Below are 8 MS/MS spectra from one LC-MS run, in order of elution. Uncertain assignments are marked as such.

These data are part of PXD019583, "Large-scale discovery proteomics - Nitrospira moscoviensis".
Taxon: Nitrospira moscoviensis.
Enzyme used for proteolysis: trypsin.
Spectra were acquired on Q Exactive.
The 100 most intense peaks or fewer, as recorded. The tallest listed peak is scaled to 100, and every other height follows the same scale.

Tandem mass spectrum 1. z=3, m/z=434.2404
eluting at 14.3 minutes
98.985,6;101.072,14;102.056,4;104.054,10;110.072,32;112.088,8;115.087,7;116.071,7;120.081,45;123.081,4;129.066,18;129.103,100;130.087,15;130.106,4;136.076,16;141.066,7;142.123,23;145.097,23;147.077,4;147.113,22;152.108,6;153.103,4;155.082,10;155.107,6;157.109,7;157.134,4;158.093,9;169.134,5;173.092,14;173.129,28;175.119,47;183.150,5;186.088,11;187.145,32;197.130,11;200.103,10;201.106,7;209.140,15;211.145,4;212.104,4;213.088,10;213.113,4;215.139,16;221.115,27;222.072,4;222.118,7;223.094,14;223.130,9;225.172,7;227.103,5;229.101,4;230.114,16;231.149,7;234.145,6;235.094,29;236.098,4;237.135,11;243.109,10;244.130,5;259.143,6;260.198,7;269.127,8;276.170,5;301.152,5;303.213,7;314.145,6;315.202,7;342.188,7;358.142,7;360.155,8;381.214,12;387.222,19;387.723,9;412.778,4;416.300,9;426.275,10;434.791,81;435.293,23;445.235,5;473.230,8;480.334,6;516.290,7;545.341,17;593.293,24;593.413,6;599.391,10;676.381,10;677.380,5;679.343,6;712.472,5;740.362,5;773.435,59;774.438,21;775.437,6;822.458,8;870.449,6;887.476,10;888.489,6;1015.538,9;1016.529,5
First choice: ITAGANPMEIKR
Certainty: near certain
Annotation: imm. E = 102.056; imm. M = 104.054; imm. R-NH3 = 112.088; y2(2+) = 152.108; y1-H2O = 157.109; y1-NH3 = 158.093; y1 = 175.119; a2 = 187.145; b2-H2O = 197.130; int. AGA = 200.103; int. TAG-H2O = 212.104; b2 = 215.139; int. TAG = 230.114; int. GAN = 243.109; int. TAGA = 301.152; y2 = 303.213; int. AGAN = 314.145; int. PME = 358.142; y6(2+) = 387.222; y6(2+) M+1 = 387.723; y3 = 416.300; y4 = 545.341; y5 = 676.381; y5 M+1 = 677.380; y6 = 773.435; y6 M+1 = 774.438; y6 M+2 = 775.437; y7-NH3 = 870.449; y7 = 887.476; y9 = 1015.538

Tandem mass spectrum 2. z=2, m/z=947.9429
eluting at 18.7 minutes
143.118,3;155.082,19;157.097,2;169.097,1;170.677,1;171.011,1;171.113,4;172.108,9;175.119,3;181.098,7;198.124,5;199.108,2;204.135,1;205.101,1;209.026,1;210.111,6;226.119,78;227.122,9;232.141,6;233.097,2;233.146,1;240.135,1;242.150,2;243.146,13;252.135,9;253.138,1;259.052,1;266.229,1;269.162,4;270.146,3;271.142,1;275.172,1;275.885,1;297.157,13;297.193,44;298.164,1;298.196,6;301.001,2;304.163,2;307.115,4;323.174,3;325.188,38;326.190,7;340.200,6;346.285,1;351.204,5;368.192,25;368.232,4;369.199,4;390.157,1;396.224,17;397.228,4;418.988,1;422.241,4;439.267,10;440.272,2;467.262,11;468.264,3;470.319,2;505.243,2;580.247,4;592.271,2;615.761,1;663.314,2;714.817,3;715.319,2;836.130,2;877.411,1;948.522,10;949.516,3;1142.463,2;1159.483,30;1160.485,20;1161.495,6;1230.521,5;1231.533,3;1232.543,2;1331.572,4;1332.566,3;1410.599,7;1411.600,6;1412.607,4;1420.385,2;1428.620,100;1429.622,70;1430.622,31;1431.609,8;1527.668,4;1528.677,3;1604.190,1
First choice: AAPGAVPTAPD[Dehydrated]GMNASGSEGR
Certainty: likely
Annotation: int. AV-CO = 143.118; int. PG = 155.082; int. AP = 169.097; int. AV = 171.113; y1 = 175.119; int. PT-H2O = 181.098; int. PT = 199.108; int. APG = 226.119; int. APG M+1 = 227.122; y2 = 232.141; y2 M+1 = 233.146; b3 = 240.135; int. PTA-H2O = 252.135; int. PTA-H2O M+1 = 253.138; a4 = 269.162; int. PTA = 270.146; b4 = 297.157; int. PGAV = 325.188; int. PGAV M+1 = 326.190; a5 = 340.200; b5 = 368.192; b5 M+1 = 369.199; int. PGAVP = 422.241; a6 = 439.267; a6 M+1 = 440.272; b6 = 467.262; b6 M+1 = 468.264; y5 = 505.243; y12(2+) = 580.247; y6 = 592.271; y13(2+) = 615.761; y7 = 663.314; y15(2+) = 714.817; y15(2+) M+1 = 715.319; y12-NH3 = 1142.463; y12 = 1159.483; y12 M+1 = 1160.485; y12 M+2 = 1161.495; y13 = 1230.521; y13 M+1 = 1231.533; y13 M+2 = 1232.543; y14 = 1331.572; y14 M+1 = 1332.566; y15-H2O = 1410.599; y15-H2O M+1 = 1411.600; y15-H2O M+2 = 1412.607; y15 = 1428.620; y15 M+1 = 1429.622; y15 M+2 = 1430.622

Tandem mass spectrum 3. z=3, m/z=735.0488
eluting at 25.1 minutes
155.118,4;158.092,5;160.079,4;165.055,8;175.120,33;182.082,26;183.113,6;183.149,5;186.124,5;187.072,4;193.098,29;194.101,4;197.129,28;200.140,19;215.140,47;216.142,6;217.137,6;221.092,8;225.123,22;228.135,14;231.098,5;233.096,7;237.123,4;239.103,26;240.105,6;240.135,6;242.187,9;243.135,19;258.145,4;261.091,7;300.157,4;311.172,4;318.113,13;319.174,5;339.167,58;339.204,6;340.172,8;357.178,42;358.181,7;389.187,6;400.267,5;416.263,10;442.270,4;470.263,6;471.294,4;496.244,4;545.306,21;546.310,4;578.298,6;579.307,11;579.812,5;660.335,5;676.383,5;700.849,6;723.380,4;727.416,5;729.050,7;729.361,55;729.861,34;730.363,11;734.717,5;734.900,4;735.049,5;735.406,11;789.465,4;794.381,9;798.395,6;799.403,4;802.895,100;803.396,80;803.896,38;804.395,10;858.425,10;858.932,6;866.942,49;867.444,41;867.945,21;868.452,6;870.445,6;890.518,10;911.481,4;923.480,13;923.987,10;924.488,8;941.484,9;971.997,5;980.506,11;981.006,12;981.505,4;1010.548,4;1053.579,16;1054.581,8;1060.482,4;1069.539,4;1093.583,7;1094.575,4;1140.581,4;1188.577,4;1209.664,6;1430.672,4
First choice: ELNLKFGNEAQAARDELQR as its M+1 isotope
Certainty: near certain
Annotation: y1-NH3 = 158.092; y1 = 175.120; int. LN-CO = 200.140; a2 = 215.140; a2 M+1 = 216.142; b2-H2O = 225.123; int. LN = 228.135; int. LK = 242.187; b2 = 243.135; b3-H2O = 339.167; b3-H2O M+1 = 340.172; b3 = 357.178; b3 M+1 = 358.181; y3 = 416.263; a4 = 442.270; b4 = 470.263; y4 = 545.306; y4 M+1 = 546.310; y10(2+) = 579.307; y10(2+) M+1 = 579.812; y5 = 660.335; y12(2+) = 700.849; b6-H2O = 727.416; y13(2+) = 729.361; y13(2+) M+1 = 729.861; y13(2+) M+2 = 730.363; p(3+) = 734.717; p(3+) M+1 = 735.049; y14-NH3(2+) = 794.381; y14(2+) = 802.895; y14(2+) M+1 = 803.396; y14(2+) M+2 = 803.896; y14(2+) M+3 = 804.395; y15-NH3(2+) = 858.425; y15-NH3(2+) M+1 = 858.932; y15(2+) = 866.942; y15(2+) M+1 = 867.444; y15(2+) M+2 = 867.945; y15(2+) M+3 = 868.452; y7-NH3 = 870.445; y16(2+) = 923.480; y16(2+) M+1 = 923.987; y16(2+) M+2 = 924.488; y8-NH3 = 941.484; y17-NH3(2+) = 971.997; y17(2+) = 980.506; y17(2+) M+1 = 981.006; y17(2+) M+2 = 981.505; y9-NH3 = 1069.539; y10-NH3 = 1140.581

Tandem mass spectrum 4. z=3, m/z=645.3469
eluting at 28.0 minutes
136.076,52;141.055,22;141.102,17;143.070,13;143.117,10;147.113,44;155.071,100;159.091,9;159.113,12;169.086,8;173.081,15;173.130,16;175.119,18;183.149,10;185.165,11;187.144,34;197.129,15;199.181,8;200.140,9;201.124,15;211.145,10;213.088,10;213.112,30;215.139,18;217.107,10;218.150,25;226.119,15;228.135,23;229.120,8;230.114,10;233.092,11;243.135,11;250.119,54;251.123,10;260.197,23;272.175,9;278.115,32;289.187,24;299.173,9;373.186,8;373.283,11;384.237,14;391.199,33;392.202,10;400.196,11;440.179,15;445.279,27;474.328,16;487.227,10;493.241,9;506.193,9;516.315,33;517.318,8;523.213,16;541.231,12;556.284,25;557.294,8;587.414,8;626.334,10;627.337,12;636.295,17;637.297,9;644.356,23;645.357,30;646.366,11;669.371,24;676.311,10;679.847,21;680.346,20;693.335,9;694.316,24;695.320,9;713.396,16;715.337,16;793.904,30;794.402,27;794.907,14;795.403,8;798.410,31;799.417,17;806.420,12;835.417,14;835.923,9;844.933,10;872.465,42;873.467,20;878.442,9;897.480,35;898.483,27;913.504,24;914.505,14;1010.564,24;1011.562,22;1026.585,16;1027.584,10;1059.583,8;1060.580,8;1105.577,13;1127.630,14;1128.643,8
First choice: NSKYNSLTIN[Ammonia-loss]NDITLLK
Certainty: long shot
Next best: NSKYNSLTINN[Ammonia-loss]DITLLK, long shot
Too few site-determining ions to place the modification firmly.
Annotation for the first candidate: imm. Y = 136.076; y1 = 147.113; y3(2+) = 187.144; y2 = 260.197; y3 = 373.283; y4 = 474.328; b4 = 493.241; y5 = 587.414; b6-H2O = 676.311; b6 = 694.316; b6 M+1 = 695.320; y8 = 913.504; y8 M+1 = 914.505; y9 = 1026.585; y9 M+1 = 1027.584; y10 = 1127.630; y10 M+1 = 1128.643

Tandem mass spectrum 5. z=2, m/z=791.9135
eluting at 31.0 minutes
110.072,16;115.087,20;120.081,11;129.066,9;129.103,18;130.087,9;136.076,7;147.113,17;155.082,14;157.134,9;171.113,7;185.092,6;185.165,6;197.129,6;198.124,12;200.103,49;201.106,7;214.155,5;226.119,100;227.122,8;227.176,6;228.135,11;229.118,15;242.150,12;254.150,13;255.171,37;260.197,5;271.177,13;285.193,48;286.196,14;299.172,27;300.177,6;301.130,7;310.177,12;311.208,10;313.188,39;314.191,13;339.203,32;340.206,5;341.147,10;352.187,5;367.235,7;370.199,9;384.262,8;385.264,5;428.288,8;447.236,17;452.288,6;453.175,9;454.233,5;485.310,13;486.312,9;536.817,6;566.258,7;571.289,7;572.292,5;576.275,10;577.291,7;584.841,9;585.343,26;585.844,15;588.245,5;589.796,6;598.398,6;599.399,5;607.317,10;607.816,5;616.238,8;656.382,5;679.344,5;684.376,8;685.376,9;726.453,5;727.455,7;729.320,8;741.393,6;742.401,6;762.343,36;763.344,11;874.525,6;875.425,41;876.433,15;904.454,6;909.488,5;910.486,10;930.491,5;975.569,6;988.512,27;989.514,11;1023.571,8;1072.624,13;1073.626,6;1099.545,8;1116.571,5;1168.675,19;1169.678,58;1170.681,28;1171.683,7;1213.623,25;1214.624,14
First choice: [Formyl]-ILDPQIIGEEHYK
Certainty: likely
Annotation: imm. H = 110.072; y1-H2O = 129.103; y1-NH3 = 130.087; imm. Y = 136.076; y1 = 147.113; a2 = 227.176; b2 = 255.171; y2 = 310.177; int. PQI = 339.203; int. PQI M+1 = 340.206; int. DPQ = 341.147; b3-H2O = 352.187; b3 = 370.199; y3 = 447.236; int. PQII = 452.288; int. GEEH = 453.175; int. LDPQ = 454.233; y4 = 576.275; y10(2+) = 607.317; y10(2+) M+1 = 607.816; y6 = 762.343; y6 M+1 = 763.344; y7 = 875.425; y7 M+1 = 876.433; y8 = 988.512; y8 M+1 = 989.514; y9-NH3 = 1099.545; y9 = 1116.571; y10 = 1213.623; y10 M+1 = 1214.624

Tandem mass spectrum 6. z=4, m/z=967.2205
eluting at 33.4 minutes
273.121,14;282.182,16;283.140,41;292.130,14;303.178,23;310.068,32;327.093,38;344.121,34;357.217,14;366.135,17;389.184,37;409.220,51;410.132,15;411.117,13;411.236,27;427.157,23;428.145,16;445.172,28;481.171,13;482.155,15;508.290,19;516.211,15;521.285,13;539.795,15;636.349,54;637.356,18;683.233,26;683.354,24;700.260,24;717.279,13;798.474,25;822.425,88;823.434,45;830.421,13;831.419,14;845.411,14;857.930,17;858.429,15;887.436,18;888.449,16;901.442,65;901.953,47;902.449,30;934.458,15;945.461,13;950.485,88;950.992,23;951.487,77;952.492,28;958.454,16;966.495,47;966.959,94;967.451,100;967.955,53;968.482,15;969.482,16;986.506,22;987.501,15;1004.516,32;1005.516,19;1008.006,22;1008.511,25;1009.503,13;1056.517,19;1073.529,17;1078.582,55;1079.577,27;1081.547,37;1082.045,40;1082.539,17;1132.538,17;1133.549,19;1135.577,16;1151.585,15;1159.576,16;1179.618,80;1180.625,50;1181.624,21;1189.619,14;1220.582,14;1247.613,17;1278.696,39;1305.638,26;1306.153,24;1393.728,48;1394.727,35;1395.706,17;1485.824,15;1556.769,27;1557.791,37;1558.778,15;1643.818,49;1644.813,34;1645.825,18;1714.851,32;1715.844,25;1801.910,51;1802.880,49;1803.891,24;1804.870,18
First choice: NNDTANSPGQKQGSFGVFNVSASYDVTKQWQVYAR as its M+2 isotope
Certainty: very likely
Annotation: int. ANS = 273.121; int. PGQ = 283.140; int. GSF = 292.130; b3-NH3 = 327.093; b3 = 344.121; y3 = 409.220; int. PGQK = 411.236; b4-H2O = 427.157; b4-NH3 = 428.145; b4 = 445.172; y4 = 508.290; b5 = 516.211; y8(2+) = 539.795; y5 = 636.349; y5 M+1 = 637.356; b7-NH3 = 700.260; b7 = 717.279; y6 = 822.425; y6 M+1 = 823.434; y14(2+) = 857.930; y14(2+) M+1 = 858.429; y15(2+) = 901.442; y7 = 950.485; y7 M+1 = 951.487; y7 M+2 = 952.492; y17(2+) = 1008.006; y17(2+) M+1 = 1008.511; y8 = 1078.582; y8 M+1 = 1079.577; y18(2+) = 1081.547; y18(2+) M+1 = 1082.045; y18(2+) M+2 = 1082.539; y20(2+) = 1159.576; y9 = 1179.618; y9 M+1 = 1180.625; y9 M+2 = 1181.624; y10 = 1278.696; y11 = 1393.728; y11 M+1 = 1394.727; y12 = 1556.769; y13 = 1643.818; y13 M+1 = 1644.813; y13 M+2 = 1645.825; y14 = 1714.851; y14 M+1 = 1715.844; y15 = 1801.910

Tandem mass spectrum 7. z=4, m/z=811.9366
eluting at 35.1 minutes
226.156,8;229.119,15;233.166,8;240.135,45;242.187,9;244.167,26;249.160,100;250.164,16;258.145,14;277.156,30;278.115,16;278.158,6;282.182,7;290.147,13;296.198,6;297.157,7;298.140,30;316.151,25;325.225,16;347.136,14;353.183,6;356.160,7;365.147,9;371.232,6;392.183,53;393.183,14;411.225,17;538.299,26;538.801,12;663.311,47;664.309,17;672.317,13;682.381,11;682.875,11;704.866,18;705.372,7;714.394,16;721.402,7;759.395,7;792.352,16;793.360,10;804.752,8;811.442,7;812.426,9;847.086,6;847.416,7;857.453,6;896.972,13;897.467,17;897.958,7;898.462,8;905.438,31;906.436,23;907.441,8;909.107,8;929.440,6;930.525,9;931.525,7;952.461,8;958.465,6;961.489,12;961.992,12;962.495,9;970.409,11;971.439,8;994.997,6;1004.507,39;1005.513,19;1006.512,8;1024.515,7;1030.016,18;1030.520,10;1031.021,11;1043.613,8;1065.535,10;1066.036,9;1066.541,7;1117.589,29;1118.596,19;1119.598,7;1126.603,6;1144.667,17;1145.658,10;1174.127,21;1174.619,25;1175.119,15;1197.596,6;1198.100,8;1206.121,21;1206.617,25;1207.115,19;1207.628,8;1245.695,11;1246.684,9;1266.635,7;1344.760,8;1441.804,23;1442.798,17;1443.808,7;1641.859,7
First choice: YLDLSIKPPSAQM[Oxidation]AAAEPVKIVIEPFEDR as its M+1 isotope
Certainty: near certain
Annotation: a2 = 249.160; a2 M+1 = 250.164; b2 = 277.156; b2 M+1 = 278.158; y2 = 290.147; int. AEP = 298.140; int. DLS = 316.151; int. PVK = 325.225; int. AQM[Oxidation] = 347.136; int. PPSA = 353.183; b3 = 392.183; b3 M+1 = 393.183; y5 = 663.311; y5 M+1 = 664.309; y12(2+) = 721.402; y6 = 792.352; y6 M+1 = 793.360; y7 = 905.438; y7 M+1 = 906.436; y7 M+2 = 907.441; b8 = 930.525; b8 M+1 = 931.525; y8 = 1004.507; y8 M+1 = 1005.513; y8 M+2 = 1006.512; y18(2+) = 1030.016; y18(2+) M+1 = 1030.520; y18(2+) M+2 = 1031.021; y19(2+) = 1065.535; y19(2+) M+1 = 1066.036; y19(2+) M+2 = 1066.541; y9 = 1117.589; y9 M+1 = 1118.596; y9 M+2 = 1119.598; y22-NH3(2+) = 1197.596; y22-NH3(2+) M+1 = 1198.100; y22(2+) = 1206.121; y22(2+) M+1 = 1206.617; y22(2+) M+2 = 1207.115; y10 = 1245.695; y11 = 1344.760; y12 = 1441.804; y12 M+1 = 1442.798; y12 M+2 = 1443.808; y14 = 1641.859

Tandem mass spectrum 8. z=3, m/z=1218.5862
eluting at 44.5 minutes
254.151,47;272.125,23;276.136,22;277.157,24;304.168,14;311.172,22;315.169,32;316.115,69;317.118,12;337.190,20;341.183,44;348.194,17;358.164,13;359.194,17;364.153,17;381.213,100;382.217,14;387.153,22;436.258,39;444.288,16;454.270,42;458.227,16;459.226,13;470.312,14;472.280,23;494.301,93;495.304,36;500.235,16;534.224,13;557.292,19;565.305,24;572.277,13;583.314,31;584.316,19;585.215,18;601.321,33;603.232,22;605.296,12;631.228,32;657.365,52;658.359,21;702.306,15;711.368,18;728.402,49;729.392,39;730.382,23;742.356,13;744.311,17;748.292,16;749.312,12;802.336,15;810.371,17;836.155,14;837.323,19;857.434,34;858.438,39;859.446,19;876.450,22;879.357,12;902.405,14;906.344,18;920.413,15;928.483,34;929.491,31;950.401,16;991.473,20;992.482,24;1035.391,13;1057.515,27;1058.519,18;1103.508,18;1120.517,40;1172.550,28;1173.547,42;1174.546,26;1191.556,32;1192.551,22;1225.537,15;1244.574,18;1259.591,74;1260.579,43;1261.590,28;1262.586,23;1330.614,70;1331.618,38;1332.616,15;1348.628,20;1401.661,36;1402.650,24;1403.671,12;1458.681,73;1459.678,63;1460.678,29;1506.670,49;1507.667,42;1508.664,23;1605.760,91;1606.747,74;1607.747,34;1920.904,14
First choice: ATVSLEQFDEAAEDLISQVFGAASDEAEAYLYAK as its M+2 isotope
Certainty: very likely
Annotation: b3-H2O = 254.151; int. EAA = 272.125; int. QF = 276.136; int. YL = 277.157; int. VFG = 304.168; int. SQV = 315.169; int. DEA = 316.115; int. DEA M+1 = 317.118; b4-H2O = 341.183; int. AYL = 348.194; int. EDL = 358.164; b4 = 359.194; int. EAY = 364.153; y3 = 381.213; y3 M+1 = 382.217; int. DEAA = 387.153; b5-H2O = 454.270; int. SLEQ = 458.227; b5 = 472.280; y4 = 494.301; y4 M+1 = 495.304; b6-H2O = 583.314; b6-H2O M+1 = 584.316; b6 = 601.321; y5 = 657.365; b7-H2O = 711.368; y6 = 728.402; b7 = 729.392; y7 = 857.434; b8-H2O = 858.438; b8-H2O M+1 = 859.446; b8 = 876.450; y8 = 928.483; y8 M+1 = 929.491; b9 = 991.473; b9 M+1 = 992.482; y9 = 1057.515; y9 M+1 = 1058.519; b10-NH3 = 1103.508; b10 = 1120.517; y10 = 1172.550; b11-H2O = 1173.547; b11-H2O M+1 = 1174.546; b11 = 1191.556; b11 M+1 = 1192.551; b12-H2O = 1244.574; y11 = 1259.591; y12 = 1330.614; y12 M+1 = 1331.618; y12 M+2 = 1332.616; y13 = 1401.661; y14 = 1458.681; y14 M+1 = 1459.678; y14 M+2 = 1460.678; b14 = 1506.670; b14 M+1 = 1507.667; b14 M+2 = 1508.664; y15 = 1605.760